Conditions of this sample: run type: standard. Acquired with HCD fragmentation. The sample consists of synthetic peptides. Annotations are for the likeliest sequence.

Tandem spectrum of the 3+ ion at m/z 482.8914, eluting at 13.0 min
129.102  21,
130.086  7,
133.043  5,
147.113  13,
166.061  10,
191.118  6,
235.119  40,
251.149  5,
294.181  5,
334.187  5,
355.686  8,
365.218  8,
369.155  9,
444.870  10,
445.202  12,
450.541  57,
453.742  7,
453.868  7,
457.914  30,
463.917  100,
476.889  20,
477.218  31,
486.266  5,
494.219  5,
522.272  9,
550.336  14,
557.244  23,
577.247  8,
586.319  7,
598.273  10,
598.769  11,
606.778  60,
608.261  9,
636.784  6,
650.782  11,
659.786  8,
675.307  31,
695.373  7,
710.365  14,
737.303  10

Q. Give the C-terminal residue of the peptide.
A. That is lysine (K).

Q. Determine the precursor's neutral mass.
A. 1445.652 Da, obtained as 3 × (m/z − 1.00728).

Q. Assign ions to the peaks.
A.
147.113  y_1
294.181  y_2
365.218  y_3
550.336  y_5
710.365  y_6
355.686  y_6++
557.244  y_9++
606.778  y_10++
675.307  y_11++
450.541  y_11+++
235.119  b_2
334.187  b_3
494.219  b_4
608.261  b_5
737.303  b_6
369.155  b_6++
577.247  b_10++
650.782  b_11++
129.102  y_1-H2O
130.086  y_1-NH3
476.889  precursor-H2O+++
477.218  precursor-NH3+++
133.043  imm. C(cam)

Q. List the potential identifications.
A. PHVC(+57.02)NEC(+57.02)GKAFK - very strong, 99%